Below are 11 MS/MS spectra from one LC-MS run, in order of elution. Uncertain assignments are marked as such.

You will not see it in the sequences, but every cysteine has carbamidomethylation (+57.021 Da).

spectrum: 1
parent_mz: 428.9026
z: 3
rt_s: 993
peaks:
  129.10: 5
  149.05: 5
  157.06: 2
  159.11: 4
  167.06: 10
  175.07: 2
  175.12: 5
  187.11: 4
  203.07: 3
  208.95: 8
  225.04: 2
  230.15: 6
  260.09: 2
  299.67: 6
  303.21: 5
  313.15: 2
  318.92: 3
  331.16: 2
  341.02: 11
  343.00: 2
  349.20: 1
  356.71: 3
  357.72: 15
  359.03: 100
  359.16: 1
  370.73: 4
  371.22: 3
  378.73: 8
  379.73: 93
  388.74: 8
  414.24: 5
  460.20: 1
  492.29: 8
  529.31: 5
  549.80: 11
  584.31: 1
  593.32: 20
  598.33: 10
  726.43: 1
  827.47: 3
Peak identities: 593.32 is y11(2+), 549.80 is y10(2+), 598.33 is y5, 492.29 is y9(2+), 299.67 is y5(2+), 529.31 is y4, 175.12 is y1, 414.24 is y7(2+), 303.21 is y2, 159.11 is a2, 187.11 is b2, 827.47 is y7, 331.16 is a4, 260.09 is SDG internal, 726.43 is y6, 584.31 is y11-18(2+), 359.16 is b4
Candidate sequences: {"VSDGVTKS[-18.0106]PEKR": 0.90}
Chemical formula: C54H93N17O19
Calculated monoisotopic mass: 1283.6834 Da
Share of listed intensity explained: 24%

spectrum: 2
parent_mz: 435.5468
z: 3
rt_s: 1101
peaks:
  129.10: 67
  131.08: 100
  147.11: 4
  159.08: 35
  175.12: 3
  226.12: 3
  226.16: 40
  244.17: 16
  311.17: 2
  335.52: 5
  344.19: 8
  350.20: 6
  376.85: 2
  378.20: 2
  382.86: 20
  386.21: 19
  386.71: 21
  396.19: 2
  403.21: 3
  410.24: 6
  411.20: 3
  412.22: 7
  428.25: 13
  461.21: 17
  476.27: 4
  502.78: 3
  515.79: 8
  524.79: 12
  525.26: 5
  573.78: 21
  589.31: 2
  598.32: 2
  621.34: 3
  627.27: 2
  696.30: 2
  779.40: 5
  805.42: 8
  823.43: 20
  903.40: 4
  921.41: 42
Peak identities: 131.08 is a2, 129.10 is y1-18, 921.41 is y8, 226.16 is y2-18, 159.08 is b2, 573.78 is y10(2+), 382.86 is y10(3+), 823.43 is y8-98, 461.21 is y8(2+), 244.17 is y2, 428.25 is y4, 524.79 is y10-98(2+), 412.22 is y8-98(2+), 410.24 is y4-18, 525.26 is y9(2+), 779.40 is b8-98, 903.40 is y8-18, 147.11 is y1, 476.27 is y9-98(2+), 226.12 is PQ internal, 696.30 is y6, 598.32 is y6-98
Candidate sequences: {"SAPKPQTS[+79.9663]PSPK": 0.55, "SAPKPQT[+79.9663]SPSPK": 0.40}

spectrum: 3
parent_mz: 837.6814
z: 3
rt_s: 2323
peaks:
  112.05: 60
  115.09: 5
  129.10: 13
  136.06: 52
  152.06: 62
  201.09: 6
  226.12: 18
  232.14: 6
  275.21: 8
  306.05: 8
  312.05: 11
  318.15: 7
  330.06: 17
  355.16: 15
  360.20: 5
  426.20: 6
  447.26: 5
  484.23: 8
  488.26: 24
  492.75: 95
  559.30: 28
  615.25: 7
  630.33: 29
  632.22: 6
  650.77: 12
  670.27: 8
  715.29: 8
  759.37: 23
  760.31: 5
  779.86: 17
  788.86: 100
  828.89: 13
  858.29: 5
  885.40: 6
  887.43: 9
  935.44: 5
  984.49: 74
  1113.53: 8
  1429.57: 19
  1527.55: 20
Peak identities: 492.75 is y10(2+), 984.49 is y10, 630.33 is y7, 559.30 is y6, 488.26 is y5, 759.37 is y8, 1527.55 is b14, 1429.57 is b14-98, 226.12 is PQ internal, 355.16 is EPQ internal, 650.77 is b13-98(2+), 887.43 is y9, 484.23 is y10-17(2+), 670.27 is PDQEAE internal, 1113.53 is y11, 715.29 is b14-98(2+), 615.25 is b12-98(2+), 632.22 is b7-98, 201.09 is EA internal, 232.14 is y2, 426.20 is AEPQ internal, 760.31 is b8-98, 360.20 is y3, 858.29 is b8
Candidate sequences: {"S[+79.9663]GSDSESKPDQEAEPQEAAGAQGR": 0.45, "SGSDS[+79.9663]ESKPDQEAEPQEAAGAQGR": 0.25, "SGS[+79.9663]DSESKPDQEAEPQEAAGAQGR": 0.20, "SGSDSES[+79.9663]KPDQEAEPQEAAGAQGR": 0.15}

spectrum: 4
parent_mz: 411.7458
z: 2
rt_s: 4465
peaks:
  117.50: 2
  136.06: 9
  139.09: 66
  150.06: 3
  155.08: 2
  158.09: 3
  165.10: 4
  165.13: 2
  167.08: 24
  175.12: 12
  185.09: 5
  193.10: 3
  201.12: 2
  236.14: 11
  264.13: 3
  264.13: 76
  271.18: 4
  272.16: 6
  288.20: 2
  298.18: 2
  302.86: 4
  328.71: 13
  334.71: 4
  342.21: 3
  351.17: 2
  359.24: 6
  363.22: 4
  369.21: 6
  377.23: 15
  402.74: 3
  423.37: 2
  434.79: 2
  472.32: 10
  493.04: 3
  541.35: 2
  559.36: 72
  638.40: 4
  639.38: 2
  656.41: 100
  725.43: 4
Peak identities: 656.41 is y6, 264.13 is b3, 559.36 is y5, 139.09 is a2, 167.08 is b2, 377.23 is y7(2+), 328.71 is y6(2+), 175.12 is y1, 236.14 is a3, 472.32 is y4, 272.16 is SLA internal, 369.21 is PSLA internal, 359.24 is y3, 185.09 is PS internal, 638.40 is y6-18, 271.18 is y2-17, 158.09 is y1-17, 342.21 is y3-17, 402.74 is precursor-18(2+), 288.20 is y2, 541.35 is y5-18, 639.38 is y6-17, 298.18 is PSL internal, 351.17 is b4, 201.12 is SL internal
Candidate sequences: {"S[-18.0106]PPSLALR": 0.90}
Chemical formula: C37H63N11O10
Calculated monoisotopic mass: 821.4759 Da
Share of listed intensity explained: 90%

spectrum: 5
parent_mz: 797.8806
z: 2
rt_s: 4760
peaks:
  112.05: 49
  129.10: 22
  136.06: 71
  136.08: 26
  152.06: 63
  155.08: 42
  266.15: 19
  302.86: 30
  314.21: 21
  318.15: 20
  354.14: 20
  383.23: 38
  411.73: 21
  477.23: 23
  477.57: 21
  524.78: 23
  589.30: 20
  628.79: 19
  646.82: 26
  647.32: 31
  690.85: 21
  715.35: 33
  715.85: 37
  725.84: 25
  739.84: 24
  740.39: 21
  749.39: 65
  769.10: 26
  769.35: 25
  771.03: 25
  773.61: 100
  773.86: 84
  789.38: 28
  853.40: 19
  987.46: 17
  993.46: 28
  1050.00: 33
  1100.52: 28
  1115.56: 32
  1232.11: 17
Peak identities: 383.23 is y4-98, 789.38 is precursor-17(2+), 136.08 is imm Y, 314.21 is y3, 354.14 is b3
Candidate sequences: {"TDHGAEIVYKS[+79.9663]PVV": 0.45}

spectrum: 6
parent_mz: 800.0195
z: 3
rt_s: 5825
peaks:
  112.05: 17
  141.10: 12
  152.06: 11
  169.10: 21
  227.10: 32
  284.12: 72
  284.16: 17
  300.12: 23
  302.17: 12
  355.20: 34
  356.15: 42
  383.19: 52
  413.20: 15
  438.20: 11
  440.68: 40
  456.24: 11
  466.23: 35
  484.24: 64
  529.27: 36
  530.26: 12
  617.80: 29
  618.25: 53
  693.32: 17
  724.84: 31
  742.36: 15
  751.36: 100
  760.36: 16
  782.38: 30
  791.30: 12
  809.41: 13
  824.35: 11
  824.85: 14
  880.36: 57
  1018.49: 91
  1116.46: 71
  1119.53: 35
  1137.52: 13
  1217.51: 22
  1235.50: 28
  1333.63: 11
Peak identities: 751.36 is b7, 484.24 is b5-17, 880.36 is y7, 618.25 is y10(2+), 356.15 is PEE internal, 440.68 is y7(2+), 529.27 is y4, 355.20 is b4-18, 227.10 is PE internal, 782.38 is y7-98, 1235.50 is y10, 300.12 is PSD internal, 284.16 is b3-18, 413.20 is PSDL internal, 824.85 is y14(2+)+i, 1137.52 is y10-98, 302.17 is b3, 824.35 is y14(2+)
Candidate sequences: {"STLAQSYPSDLPEEPSS[+79.9663]PQER": 0.75, "STLAQSYPSDLPEEPS[+79.9663]SPQER": 0.15}

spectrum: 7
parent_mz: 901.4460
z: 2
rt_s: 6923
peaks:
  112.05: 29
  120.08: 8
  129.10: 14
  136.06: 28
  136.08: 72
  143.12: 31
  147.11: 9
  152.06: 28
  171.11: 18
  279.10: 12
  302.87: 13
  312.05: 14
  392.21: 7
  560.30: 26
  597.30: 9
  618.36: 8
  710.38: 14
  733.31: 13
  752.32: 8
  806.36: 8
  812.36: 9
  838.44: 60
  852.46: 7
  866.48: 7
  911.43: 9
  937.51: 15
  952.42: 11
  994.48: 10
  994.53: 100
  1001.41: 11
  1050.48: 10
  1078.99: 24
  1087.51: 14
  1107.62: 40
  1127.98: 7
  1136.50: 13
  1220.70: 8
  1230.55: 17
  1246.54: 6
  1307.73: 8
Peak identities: 994.53 is y9, 136.08 is imm Y, 838.44 is y7, 1107.62 is y10, 143.12 is IG-28 internal, 171.11 is IG internal, 937.51 is y8, 710.38 is b7-98, 597.30 is b6-98, 1307.73 is y12, 1220.70 is y11, 618.36 is y5, 852.46 is precursor-98(2+), 866.48 is b9-98
Candidate sequences: {"VNNS[+79.9663]SLIGVGYTQTLR": 0.85}
Chemical formula: C74H125N22O28P
Calculated monoisotopic mass: 1800.8771 Da
Share of listed intensity explained: 53%

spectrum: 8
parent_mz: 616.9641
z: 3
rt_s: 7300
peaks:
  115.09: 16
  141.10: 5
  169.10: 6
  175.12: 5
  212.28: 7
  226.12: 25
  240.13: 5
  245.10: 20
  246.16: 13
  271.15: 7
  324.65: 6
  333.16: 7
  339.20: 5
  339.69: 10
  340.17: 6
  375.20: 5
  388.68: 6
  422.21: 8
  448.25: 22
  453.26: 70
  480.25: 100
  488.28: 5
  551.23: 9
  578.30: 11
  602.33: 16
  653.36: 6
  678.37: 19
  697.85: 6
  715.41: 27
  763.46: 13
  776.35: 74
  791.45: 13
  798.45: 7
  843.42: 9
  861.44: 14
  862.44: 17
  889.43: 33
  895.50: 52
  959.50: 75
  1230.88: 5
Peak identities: 843.42 is y9, 422.21 is y9(2+), 169.10 is b2, 653.36 is b8, 339.20 is b4, 141.10 is a2, 240.13 is b3
Candidate sequences: {"PAAVTAAAATT[+79.9663]PAAEDAAAK": 0.30, "PAAVTAAAAT[+79.9663]TPAAEDAAAK": 0.15}

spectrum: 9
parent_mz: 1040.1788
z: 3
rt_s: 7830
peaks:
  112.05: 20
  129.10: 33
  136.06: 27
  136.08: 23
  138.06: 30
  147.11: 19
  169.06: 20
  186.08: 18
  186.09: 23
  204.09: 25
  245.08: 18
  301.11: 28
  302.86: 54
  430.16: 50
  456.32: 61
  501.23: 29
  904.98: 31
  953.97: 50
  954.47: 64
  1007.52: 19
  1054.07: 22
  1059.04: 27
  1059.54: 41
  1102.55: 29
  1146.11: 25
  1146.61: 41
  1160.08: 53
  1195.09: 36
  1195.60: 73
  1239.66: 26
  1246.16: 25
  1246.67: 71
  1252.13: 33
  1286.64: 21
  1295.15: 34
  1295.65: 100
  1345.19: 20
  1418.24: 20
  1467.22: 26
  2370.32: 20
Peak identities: 1295.65 is y23(2+)+i, 1195.60 is y21(2+)+i, 1246.67 is y23-98(2+)+i, 954.47 is y16(2+)+i, 456.32 is y4, 953.97 is y16(2+), 430.16 is b4, 1146.61 is y21-98(2+)+i, 1059.54 is y18(2+)+i, 1195.09 is y21(2+), 1295.15 is y23(2+), 129.10 is y1-18, 904.98 is y16-98(2+), 1102.55 is y19(2+), 301.11 is b3, 1059.04 is y18(2+), 1239.66 is y11, 1246.16 is y23-98(2+), 1146.11 is y21-98(2+), 186.09 is b2, 1286.64 is y23-17(2+), 169.06 is b2-17, 147.11 is y1
Candidate sequences: {"GQDEVSLANSPLPFKQS[+79.9663]PIENNSEPLVK as its M+1 isotope": 0.80, "GQDEVSLAN[+0.9840]SPLPFKQS[+79.9663]PIENNSEPLVK": 0.10}

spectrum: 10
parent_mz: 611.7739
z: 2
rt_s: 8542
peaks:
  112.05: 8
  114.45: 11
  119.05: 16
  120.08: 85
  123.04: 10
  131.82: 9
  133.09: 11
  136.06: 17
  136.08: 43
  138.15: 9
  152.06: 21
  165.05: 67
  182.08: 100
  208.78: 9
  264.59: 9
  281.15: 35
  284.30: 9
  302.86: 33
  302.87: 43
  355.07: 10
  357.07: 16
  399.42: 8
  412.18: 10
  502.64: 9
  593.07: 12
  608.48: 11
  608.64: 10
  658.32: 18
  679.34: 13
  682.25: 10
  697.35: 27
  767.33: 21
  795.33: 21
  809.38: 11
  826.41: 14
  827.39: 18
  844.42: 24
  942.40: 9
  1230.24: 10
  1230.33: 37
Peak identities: 182.08 is y1, 120.08 is imm F, 136.08 is imm Y, 281.15 is y2, 697.35 is b7-98, 844.42 is b8-98, 767.33 is a7, 795.33 is b7, 682.25 is b6, 942.40 is b8
Candidate sequences: {"VSVDS[+79.9663]NLFVY": 0.55, "VS[+79.9663]VDSNLFVY": 0.30}

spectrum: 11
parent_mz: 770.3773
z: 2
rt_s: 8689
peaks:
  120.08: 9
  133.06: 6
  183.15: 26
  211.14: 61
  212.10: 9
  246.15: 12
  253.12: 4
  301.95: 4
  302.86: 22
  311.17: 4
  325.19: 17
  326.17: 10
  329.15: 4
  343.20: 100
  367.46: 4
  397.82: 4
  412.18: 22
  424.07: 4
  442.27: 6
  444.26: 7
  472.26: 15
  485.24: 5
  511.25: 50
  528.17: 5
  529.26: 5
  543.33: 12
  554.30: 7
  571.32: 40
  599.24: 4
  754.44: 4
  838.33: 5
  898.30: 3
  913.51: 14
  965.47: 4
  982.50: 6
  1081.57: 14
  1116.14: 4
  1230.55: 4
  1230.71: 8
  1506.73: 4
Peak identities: 343.20 is y3, 571.32 is PNLFV internal, 325.19 is y3-18, 472.26 is PNLF internal, 913.51 is y8, 246.15 is y2, 326.17 is y3-17, 120.08 is imm F, 133.06 is y1, 442.27 is y4, 529.26 is b6-98, 528.17 is b5, 838.33 is b8, 311.17 is VPN internal
Candidate sequences: {"TSTS[+79.9663]AVPNLFVPLN": 0.60, "TS[+79.9663]TSAVPNLFVPLN": 0.20, "TST[+79.9663]SAVPNLFVPLN": 0.10, "T[+79.9663]STSAVPNLFVPLN": 0.05}

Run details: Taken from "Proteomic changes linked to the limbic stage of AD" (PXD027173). The sample was obtained from Homo sapiens. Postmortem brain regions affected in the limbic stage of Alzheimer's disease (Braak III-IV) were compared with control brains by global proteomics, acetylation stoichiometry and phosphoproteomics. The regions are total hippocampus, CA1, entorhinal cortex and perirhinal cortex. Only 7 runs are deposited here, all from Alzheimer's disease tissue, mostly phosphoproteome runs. The sample: material: brain tissue, entorhinal cortex; clinical group: Alzheimer's disease (Braak stage III-IV); extract: Fe(III)-IMAC phosphopeptide enrichment. The proteins had been digested by trypsin. Setup: Q Exactive HF, HCD.